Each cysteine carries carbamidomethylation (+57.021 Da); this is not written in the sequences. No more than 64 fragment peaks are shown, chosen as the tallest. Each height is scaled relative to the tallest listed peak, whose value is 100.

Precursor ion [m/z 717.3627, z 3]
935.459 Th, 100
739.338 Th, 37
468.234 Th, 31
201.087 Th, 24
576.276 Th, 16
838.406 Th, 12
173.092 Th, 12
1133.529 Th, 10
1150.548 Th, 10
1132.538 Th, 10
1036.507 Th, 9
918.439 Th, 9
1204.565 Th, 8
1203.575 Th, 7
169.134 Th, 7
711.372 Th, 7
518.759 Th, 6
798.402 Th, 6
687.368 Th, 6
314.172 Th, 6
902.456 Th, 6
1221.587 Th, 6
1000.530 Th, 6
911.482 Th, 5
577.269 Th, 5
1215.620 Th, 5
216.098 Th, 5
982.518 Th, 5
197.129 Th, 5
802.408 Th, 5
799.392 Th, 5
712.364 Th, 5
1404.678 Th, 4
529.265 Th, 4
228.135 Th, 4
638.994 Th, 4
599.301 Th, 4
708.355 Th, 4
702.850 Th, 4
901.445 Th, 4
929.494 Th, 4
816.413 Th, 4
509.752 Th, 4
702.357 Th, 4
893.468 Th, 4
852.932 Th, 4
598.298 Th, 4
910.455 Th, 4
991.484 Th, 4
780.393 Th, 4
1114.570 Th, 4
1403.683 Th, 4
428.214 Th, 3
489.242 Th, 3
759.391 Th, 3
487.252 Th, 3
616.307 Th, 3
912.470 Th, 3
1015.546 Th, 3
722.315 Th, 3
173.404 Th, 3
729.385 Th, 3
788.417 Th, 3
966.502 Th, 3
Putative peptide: AELNTSLSLANTPVYSNNNK
Confidence: secure
Next best: none found
Modified residues: none
Molecular formula: C91H148N26O34
Error: +0.5 ppm
Cleavages seen: 14 of 19
Source protein: Periplasmic oligopeptide-binding protein (oppA, A0A0D8FXN5)
Residues: 106-125
Order taken from the database: A1-E2, S6-L7, N17-K20
Peaks accounted for: 169.13: int(PV-CO) | 173.09: a2 | 197.13: int(PV) | 201.09: b2 | 216.10: int(NT) | 228.14: int(LN) | 314.17: b3 | 428.21: b4 | 468.23: y8^2 | 489.24: y4 | 509.75: y9-H2O^2 | 518.76: y9^2 | 529.27: b5 | 576.28: y5 | 702.36: y13-H2O^2 | 722.32: y6-NH3 | 729.39: b7 | 739.34: y6 | 759.39: y14-NH3^2 | 788.42: a8 | 798.40: b8-H2O | 799.39: b8-NH3 | 802.41: y15-H2O^2 | 816.41: b8 | 838.41: y7 | 852.93: y16-H2O^2 | 911.48: b9-H2O | 912.47: b9-NH3 | 918.44: y8-NH3 | 929.49: b9 | 935.46: y8 | 966.50: y18-H2O^2 | 982.52: b10-H2O | 1000.53: b10 | 1036.51: y9 | 1114.57: b11 | 1132.54: y10-H2O | 1133.53: y10-NH3 | 1150.55: y10 | 1203.58: y11-H2O | 1204.57: y11-NH3 | 1215.62: b12 | 1221.59: y11 | 1403.68: y13-H2O | 1404.68: y13-NH3

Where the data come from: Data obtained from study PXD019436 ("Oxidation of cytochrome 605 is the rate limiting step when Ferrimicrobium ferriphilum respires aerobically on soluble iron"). Species: Ferrimicrobium acidiphilum DSM 19497. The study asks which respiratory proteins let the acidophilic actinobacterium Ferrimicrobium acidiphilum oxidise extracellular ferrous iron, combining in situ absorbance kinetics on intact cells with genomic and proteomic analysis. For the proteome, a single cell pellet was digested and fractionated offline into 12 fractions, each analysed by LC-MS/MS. Protein cleavage by trypsin. Spectra were acquired by HCD fragmentation; the instrument was Orbitrap Fusion.